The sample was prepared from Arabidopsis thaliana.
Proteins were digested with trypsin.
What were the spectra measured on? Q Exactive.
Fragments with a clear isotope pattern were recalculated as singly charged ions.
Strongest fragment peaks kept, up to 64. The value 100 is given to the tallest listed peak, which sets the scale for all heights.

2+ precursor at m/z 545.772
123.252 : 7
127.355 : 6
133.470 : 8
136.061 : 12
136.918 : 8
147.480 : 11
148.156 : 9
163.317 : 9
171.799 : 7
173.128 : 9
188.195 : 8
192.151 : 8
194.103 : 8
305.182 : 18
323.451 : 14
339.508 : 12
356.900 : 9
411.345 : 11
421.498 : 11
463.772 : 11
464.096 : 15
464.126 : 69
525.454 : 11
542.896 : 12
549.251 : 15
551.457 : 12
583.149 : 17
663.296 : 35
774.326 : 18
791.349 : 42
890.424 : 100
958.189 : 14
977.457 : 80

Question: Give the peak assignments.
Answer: {"305.182": "y3", "549.251": "y5", "663.296": "y6", "791.349": "y7", "890.424": "y8", "977.457": "y9", "774.326": "y7-NH3", "173.128": "a2"}

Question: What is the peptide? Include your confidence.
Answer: ISVQNEDGTK
Certainty: 99%